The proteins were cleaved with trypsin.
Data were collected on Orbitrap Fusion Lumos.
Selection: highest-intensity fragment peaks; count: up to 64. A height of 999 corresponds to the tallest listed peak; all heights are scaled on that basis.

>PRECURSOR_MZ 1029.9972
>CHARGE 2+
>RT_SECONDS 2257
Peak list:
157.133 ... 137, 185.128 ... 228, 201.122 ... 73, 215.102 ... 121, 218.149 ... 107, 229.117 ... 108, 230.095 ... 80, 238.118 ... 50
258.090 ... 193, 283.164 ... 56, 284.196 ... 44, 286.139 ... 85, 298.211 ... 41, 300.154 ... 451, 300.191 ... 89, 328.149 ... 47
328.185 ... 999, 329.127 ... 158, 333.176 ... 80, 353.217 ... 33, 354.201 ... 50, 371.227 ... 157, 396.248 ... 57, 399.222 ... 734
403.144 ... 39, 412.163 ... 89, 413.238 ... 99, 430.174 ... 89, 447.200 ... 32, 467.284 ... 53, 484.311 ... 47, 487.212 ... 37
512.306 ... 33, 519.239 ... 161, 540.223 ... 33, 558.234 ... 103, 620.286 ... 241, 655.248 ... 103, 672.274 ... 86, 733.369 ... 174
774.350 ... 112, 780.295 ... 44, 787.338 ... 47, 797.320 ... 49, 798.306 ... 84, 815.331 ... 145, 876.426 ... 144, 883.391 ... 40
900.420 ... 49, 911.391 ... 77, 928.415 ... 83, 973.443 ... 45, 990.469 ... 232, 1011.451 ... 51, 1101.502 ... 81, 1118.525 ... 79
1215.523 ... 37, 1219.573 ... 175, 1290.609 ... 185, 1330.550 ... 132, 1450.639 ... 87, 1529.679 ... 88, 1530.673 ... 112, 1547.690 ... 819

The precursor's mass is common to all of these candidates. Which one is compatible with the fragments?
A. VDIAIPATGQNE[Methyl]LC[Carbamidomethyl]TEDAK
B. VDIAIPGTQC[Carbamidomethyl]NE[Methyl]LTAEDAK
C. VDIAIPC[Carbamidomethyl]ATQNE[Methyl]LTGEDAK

C. Matched fragment ions of the b and y series: 9 for A, 9 for B and 17 for C.

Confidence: 90%
Peak assignments: 328.185: b3, 1547.690: y14, 399.222: b4, 300.154: int DIA, 620.286: y6, 990.469: y9, 185.128: int IA, 258.090: int PC[Carbamidomethyl], 1290.609: y12, 1219.573: y11, 733.369: y7, 519.239: y5, 329.127: int PC[Carbamidomethyl]A, 371.227: a4, 876.426: y8, 157.133: int IA-CO, 215.102: b2, 1530.673: y14-NH3, 774.350: y14++, 229.117: int DI, 218.149: y2, 558.234: int PC[Carbamidomethyl]ATQ, 413.238: int DIAI, 300.191: a3, 430.174: int PC[Carbamidomethyl]AT, 1529.679: y14-H2O, 1450.639: y13, 672.274: int PC[Carbamidomethyl]ATQN, 1101.502: y10-NH3, 230.095: int PC[Carbamidomethyl]-CO, 333.176: y3, 1118.525: y10, 201.122: y2-NH3, 484.311: a5, 973.443: y9-NH3, 298.211: int IAI, 403.144: int TGED, 487.212: int TQNE[Methyl], 512.306: b5